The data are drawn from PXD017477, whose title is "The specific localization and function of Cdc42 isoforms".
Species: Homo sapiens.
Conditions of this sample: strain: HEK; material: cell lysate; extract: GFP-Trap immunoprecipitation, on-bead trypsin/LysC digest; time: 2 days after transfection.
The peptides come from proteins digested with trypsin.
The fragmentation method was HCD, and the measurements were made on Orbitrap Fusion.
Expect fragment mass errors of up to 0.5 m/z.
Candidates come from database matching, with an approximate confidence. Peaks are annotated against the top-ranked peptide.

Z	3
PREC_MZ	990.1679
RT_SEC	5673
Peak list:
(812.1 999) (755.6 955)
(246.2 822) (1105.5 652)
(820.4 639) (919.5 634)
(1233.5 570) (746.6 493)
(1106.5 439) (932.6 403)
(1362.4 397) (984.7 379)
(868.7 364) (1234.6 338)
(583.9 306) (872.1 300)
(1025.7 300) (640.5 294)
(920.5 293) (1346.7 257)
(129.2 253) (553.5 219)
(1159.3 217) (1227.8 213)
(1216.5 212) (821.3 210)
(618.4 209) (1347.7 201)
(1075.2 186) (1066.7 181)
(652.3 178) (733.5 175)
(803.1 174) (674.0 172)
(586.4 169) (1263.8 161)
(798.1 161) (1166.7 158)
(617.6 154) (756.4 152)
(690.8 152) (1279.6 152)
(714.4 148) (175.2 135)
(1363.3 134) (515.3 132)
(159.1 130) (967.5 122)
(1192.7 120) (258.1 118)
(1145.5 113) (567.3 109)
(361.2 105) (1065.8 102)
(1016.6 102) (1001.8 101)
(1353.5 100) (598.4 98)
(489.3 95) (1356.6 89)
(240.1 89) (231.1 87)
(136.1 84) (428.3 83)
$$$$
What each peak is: 175.2 y1, 246.2 y2, 361.2 y3, 489.3 y4, 618.4 y5, 733.5 y6, 820.4 y7, 919.5 y8, 1105.5 y9, 553.5 y9++, 1233.5 y10, 617.6 y10++, 1346.7 y11, 674.0 y11++, 1001.8 y17++, 1159.3 y19++, 1227.8 y20++, 1356.6 y23++, 258.1 b2, 515.3 b5, 652.3 b6, 967.5 b8, 1166.7 b10, 583.9 b10++, 1279.6 b11, 640.5 b11++, 690.8 b12++, 755.6 b13++, 812.1 b14++, 868.7 b15++, 932.6 b16++, 1025.7 b17++, 1075.2 b18++, 1362.4 b23++, 1216.5 y10-NH3, 240.1 b2-H2O, 803.1 b14-H2O++, 1016.6 b17-H2O++, 159.1 W immonium, 821.3 y7 13C, 920.5 y8 13C, 1106.5 y9 13C, 1234.6 y10 13C, 1347.7 y11 13C
Best candidate: KESVAHWEAQITEIIQWVSDEKDAR [99%]
Monoisotopic mass: 2967.4726 Da; Precursor mass error: +3.1 ppm; Protein: Serine/threonine-protein kinase MRCK alpha (CDC42BPA, Q5VT25); Stretches of unproven order: K1-E2, S3-A5, W7-E8, A9-Q10